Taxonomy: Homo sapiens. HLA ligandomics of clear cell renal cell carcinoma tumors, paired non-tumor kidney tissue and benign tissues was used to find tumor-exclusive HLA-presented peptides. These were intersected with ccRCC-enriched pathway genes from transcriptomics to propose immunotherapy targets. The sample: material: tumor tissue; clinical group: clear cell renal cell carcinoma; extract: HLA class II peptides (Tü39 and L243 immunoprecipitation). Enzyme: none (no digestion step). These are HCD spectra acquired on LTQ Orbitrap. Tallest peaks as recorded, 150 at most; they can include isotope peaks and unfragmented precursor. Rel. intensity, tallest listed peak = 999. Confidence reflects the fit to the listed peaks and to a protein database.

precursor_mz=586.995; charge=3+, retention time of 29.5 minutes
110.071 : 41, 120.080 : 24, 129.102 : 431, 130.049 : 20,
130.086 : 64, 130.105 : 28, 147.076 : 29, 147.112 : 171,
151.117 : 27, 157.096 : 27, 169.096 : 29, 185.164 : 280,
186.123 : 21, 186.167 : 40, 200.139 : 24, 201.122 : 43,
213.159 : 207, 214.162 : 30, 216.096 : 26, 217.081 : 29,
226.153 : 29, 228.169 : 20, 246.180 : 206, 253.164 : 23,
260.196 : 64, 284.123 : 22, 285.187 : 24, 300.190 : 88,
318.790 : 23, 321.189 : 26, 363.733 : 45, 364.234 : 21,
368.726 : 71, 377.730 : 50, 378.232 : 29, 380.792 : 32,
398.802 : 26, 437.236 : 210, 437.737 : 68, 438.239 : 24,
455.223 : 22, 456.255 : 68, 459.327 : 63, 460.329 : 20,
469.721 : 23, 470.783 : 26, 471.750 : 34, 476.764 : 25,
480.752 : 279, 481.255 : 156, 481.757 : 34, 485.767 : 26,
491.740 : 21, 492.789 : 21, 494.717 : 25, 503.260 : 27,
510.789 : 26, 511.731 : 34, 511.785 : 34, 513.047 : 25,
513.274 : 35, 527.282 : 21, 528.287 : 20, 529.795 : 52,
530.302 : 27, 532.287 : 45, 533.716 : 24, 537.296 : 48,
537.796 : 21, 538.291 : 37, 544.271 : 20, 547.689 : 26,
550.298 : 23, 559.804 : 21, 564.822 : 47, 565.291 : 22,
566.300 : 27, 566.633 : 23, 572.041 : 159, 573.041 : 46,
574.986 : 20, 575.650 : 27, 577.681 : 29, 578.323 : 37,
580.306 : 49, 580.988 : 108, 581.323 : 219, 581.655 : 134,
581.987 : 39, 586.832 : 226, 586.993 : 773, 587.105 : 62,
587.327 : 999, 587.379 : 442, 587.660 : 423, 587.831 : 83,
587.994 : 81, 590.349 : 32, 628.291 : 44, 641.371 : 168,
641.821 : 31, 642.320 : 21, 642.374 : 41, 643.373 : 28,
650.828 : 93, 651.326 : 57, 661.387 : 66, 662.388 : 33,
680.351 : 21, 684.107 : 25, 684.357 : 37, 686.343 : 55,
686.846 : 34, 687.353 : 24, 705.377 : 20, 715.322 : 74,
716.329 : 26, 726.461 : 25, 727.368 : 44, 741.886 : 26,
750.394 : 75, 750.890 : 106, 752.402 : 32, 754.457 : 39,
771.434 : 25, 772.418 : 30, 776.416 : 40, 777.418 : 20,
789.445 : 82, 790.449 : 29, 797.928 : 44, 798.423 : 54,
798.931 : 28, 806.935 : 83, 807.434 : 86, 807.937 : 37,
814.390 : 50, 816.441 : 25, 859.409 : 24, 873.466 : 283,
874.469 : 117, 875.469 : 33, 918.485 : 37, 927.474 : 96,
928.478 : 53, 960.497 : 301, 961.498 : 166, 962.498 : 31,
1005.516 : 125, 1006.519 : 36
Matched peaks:
147.11: y1 +K
260.20: y2 +L
459.33: y4 +AK
661.39: y6 +SD
789.45: y7 +Q
918.49: y8 +E
1005.52: y9 +S
503.26: y9^2
559.80: y10^2 +I
456.26: b4
513.27: b5 +G
641.37: b6 +K
321.19: b6^2
754.46: b7 +I
377.73: b7^2
485.77: b9^2 +SE
650.83: b12^2 +QSD
686.34: b13^2 +A
750.39: b14^2 +K
806.94: b15^2 +L
129.10: y1-H2O
130.09: y1-NH3
771.43: y7-H2O
772.42: y7-NH3
253.16: b2-NH3
368.73: b7-H2O^2
476.76: b9-H2O^2
641.82: b12-H2O^2
797.93: b15-H2O^2
798.42: b15-NH3^2
726.46: a7
580.99: precursor-H2O^3
581.32: precursor-NH3^3
586.99: precursor^3
130.11: y1-H2O+i
378.23: b7^2+i
460.33: y4+i
581.66: precursor-NH3^3+i
581.99: precursor-NH3^3+2i
587.33: precursor^3+i
587.66: precursor^3+2i
587.99: precursor^3+3i
642.32: b12-H2O^2+i
642.37: b6+i
643.37: b6+2i
651.33: b12^2+i
662.39: y6+i
686.85: b13^2+i
687.35: b13^2+2i
750.89: b14^2+i
790.45: y7+i
798.93: b15-NH3^2+i
807.43: b15^2+i
807.94: b15^2+2i
1006.52: y9+i
ID: IRADGKISEQSDAKLK
Certainty: very strong
Intensity explained: 49% | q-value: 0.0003 | Protein: ATP synthase F(1) complex subunit alpha, mitochondrial (ATP5F1A, P25705) | Position in protein: 526-541 | Organism: Homo sapiens | Stretches of unproven order: I1-D4, S11-D12